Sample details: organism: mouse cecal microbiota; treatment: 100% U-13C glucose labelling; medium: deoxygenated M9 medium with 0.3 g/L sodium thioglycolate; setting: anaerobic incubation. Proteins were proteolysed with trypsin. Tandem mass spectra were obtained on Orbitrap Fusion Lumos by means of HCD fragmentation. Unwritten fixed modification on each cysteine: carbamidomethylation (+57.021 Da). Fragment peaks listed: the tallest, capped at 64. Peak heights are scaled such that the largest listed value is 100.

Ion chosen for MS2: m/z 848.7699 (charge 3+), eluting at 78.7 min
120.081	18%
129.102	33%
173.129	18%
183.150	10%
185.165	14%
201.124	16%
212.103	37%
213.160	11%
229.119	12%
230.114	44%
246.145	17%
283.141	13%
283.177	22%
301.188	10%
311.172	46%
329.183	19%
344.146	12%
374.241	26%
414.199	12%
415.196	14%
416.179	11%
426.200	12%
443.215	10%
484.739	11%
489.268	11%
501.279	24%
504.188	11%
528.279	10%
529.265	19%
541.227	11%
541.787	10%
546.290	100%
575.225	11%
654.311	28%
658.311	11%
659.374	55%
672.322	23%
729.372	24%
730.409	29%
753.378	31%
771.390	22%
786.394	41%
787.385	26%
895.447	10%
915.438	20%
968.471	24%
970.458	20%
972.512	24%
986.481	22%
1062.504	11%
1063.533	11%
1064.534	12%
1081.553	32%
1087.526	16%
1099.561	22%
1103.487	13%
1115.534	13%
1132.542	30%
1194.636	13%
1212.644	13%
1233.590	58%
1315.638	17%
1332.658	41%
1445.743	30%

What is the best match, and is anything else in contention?
GATVDDIVNTIIVTCNQAIGDKNL (confidence 0.99)

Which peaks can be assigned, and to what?
246.145 [y2+], 374.241 [y3+], 489.268 [y4+], 546.290 [y5+], 659.374 [y6+], 730.409 [y7+], 972.512 [y9+], 1132.542 [y10+], 1233.590 [y11+], 1332.658 [y12+], 1445.743 [y13+], 230.114 [b3+], 329.183 [b4+], 672.322 [b7+], 771.390 [b8+], 986.481 [b10+], 1099.561 [b11+], 1212.644 [b12+], 229.119 [y2-NH3+], 528.279 [y5-H2O+], 529.265 [y5-NH3+], 1315.638 [y12-NH3+], 212.103 [b3-H2O+], 311.172 [b4-H2O+], 426.200 [b5-H2O+], 541.227 [b6-H2O+], 654.311 [b7-H2O+], 753.378 [b8-H2O+], 968.471 [b10-H2O+], 1081.553 [b11-H2O+], 1194.636 [b12-H2O+], 301.188 [a4+], 173.129 [internal TV-CO], 185.165 [internal IV-CO], 201.124 [internal TV], 213.160 [internal IV], 344.146 [internal DDI], 415.196 [internal GDKN], 443.215 [internal VDDI], 504.188 [internal TCNQ]

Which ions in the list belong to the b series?
b3, b4, b7, b8, b10, b11 and b12.

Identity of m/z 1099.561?
mz=1099.561; ion=b11+; description=the first 11 residues (GATVDDIVNTI), charge 1+

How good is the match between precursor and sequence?
Against the calculated m/z of 848.7706, the error is -0.9 ppm.